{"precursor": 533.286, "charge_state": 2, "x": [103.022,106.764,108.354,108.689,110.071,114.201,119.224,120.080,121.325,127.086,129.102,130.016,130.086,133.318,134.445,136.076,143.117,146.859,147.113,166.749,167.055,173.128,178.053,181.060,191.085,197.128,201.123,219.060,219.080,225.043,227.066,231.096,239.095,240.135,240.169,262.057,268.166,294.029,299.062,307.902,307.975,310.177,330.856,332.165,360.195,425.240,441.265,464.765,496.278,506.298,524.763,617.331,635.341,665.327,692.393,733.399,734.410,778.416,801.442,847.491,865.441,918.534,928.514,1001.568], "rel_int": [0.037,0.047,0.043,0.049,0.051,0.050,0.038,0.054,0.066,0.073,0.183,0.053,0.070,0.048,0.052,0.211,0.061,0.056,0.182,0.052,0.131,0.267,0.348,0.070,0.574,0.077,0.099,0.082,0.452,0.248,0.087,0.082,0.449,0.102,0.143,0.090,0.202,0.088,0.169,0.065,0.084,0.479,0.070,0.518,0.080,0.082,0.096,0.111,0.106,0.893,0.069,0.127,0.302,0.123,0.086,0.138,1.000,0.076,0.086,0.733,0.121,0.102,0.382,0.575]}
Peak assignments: 129.10 -> y1-H2O; 130.09 -> y1-NH3; 136.08 -> Y immonium; 147.11 -> y1; 191.09 -> a2; 197.13 -> int PV; 219.08 -> b2; 268.17 -> b3-CH4SO; 310.18 -> y2; 332.17 -> b3; 360.20 -> int PVY; 425.24 -> int VEPV; 496.28 -> b5-CH4SO; 506.30 -> y4; 617.33 -> y5-H2O; 635.34 -> y5; 734.41 -> y6; 847.49 -> y7; 918.53 -> y8
Match: M(+15.99)AIVEPVYK
Chance of being right: 99%
PTMs: oxidation on M1; Calculated monoisotopic mass: 1064.5576 Da; Share of listed intensity explained: 54%; Species: Drosophila melanogaster

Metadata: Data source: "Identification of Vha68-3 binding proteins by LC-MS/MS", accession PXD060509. Sample organism: Drosophila melanogaster. Sample details: strain: S2 cell line; material: cells; extract: anti-HA immunoprecipitate, in-gel digest. The protein sample was treated with trypsin for digestion. The data come from Orbitrap Fusion Lumos. Multiply charged fragments may be listed at their singly charged m/z, since the data were charge-deconvoluted.